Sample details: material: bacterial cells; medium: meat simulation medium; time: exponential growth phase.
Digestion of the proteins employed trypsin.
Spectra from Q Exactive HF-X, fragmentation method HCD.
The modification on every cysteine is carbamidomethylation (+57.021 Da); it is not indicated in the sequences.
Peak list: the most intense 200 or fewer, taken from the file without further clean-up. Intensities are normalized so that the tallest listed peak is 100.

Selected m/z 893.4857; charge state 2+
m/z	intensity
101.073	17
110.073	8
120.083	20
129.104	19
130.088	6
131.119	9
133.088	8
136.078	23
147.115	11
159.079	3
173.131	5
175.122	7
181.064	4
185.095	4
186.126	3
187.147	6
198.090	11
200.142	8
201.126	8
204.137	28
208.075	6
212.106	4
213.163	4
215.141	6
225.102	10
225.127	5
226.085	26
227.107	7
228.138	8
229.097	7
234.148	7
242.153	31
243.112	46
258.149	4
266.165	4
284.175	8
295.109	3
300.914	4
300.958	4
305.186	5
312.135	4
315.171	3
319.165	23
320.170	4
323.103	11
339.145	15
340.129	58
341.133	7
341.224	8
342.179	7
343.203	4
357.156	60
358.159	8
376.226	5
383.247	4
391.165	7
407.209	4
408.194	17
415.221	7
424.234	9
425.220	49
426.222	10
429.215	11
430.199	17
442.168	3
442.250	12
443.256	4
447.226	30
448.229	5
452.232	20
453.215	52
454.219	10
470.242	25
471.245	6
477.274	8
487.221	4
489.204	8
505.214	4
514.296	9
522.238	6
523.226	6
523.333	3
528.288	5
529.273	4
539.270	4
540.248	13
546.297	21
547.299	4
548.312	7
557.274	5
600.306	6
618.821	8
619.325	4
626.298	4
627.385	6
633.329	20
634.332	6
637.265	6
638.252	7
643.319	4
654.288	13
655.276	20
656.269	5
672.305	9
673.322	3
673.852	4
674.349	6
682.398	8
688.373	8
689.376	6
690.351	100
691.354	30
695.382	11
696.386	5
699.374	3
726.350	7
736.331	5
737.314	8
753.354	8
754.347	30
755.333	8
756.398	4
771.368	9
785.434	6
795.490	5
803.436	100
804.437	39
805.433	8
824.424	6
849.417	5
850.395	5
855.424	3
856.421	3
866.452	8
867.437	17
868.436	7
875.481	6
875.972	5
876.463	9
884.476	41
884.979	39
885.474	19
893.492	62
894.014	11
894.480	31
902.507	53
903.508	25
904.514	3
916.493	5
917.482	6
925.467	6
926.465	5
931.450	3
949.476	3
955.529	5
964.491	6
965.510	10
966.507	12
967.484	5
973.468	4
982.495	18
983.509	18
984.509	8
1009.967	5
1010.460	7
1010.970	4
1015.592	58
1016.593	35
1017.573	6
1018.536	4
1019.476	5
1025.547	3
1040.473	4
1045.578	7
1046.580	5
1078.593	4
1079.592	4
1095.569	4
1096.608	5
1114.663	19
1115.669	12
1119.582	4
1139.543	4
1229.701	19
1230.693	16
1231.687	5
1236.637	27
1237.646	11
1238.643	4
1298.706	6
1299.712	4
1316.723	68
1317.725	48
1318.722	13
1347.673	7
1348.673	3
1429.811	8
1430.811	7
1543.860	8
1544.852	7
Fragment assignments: 101.073 is a1+, 129.104 is y1-H2O+, 130.088 is y1-NH3+, 147.115 is y1+, 173.131 is int. IS-CO, 186.126 is y2-H2O+, 200.142 is int. NI-CO, 201.126 is int. IS, 204.137 is y2+, 213.163 is int. VL, 225.102 is b2-H2O+, 226.085 is b2-NH3+, 228.138 is int. NI, 229.097 is int. NN, 243.112 is b2+, 258.149 is int. LGS, 315.171 is int. NIS, 319.165 is y3+, 320.170 is y3+ isotope, 339.145 is b3-H2O+, 340.129 is b3-NH3+, 341.133 is b3-NH3+ isotope, 342.179 is int. NNI, 357.156 is b3+, 358.159 is b3+ isotope, 429.215 is y4-H2O+, 430.199 is y4-NH3+, 442.250 is a4+, 443.256 is a4+ isotope, 447.226 is y4+, 448.229 is y4+ isotope, 452.232 is b4-H2O+, 453.215 is b4-NH3+, 454.219 is b4-NH3+ isotope, 470.242 is b4+, 471.245 is b4+ isotope, 528.288 is y5-H2O+, 529.273 is y5-NH3+, 539.270 is b5-H2O+, 540.248 is b5-NH3+, 546.297 is y5+, 547.299 is y5+ isotope, 557.274 is b5+, 633.329 is y6+, 634.332 is y6+ isotope, 654.288 is b6-H2O+, 655.276 is b6-NH3+, 672.305 is b6+, 673.322 is y7-NH3+, 690.351 is y7+, 691.354 is y7+ isotope, 754.347 is b7-NH3+, 771.368 is b7+, 785.434 is y8-H2O+, 803.436 is y8+, 804.437 is y8+ isotope, 866.452 is b8-H2O+, 867.437 is b8-NH3+, 868.436 is b8-NH3+ isotope, 884.476 is precursor-H2O++, 884.979 is precursor-H2O++ isotope, 885.474 is precursor-H2O++ 2nd isotope, 902.507 is y9+, 903.508 is y9+ isotope, 904.514 is y9+ 2nd isotope, 965.510 is b9-H2O+, 966.507 is b9-NH3+, 1015.592 is y10+, 1016.593 is y10+ isotope, 1079.592 is b10-NH3+, 1096.608 is b10+, 1114.663 is y11+, 1115.669 is y11+ isotope, 1229.701 is y12+, 1298.706 is y13-H2O+, 1299.712 is y13-H2O+ isotope, 1316.723 is y13+, 1317.725 is y13+ isotope, 1318.722 is y13+ 2nd isotope, 1429.811 is y14+, 1430.811 is y14+ isotope, 1543.860 is y15+, 1544.852 is y15+ isotope
Likeliest peptide: QNNISDVLVLGSVQDGK
ID confidence: confident
Formula: C75H128N22O28 | Precursor mass error: +16.8 ppm | Explained intensity: 63% | Backbone bonds with an ion: 15 of 16 | Source protein: Alanine--tRNA ligase (alaS, A0AAW9K365) | Protein positions: 800-816 | Taxon: Carnobacterium maltaromaticum | Measured neutral mass: 1784.957 Da | Order taken from the database: Q1-N2
Likely co-fragmented peptide: ENSTDTATKEDGGKLPEFDYTSSLGTEFATAASK [z=4] - 234.148 is y2+, 305.186 is y3+, 376.226 is y4+, 477.274 is y5+, 548.312 is y6+, 695.382 is y7+, 824.424 is y8+, 982.495 is y10+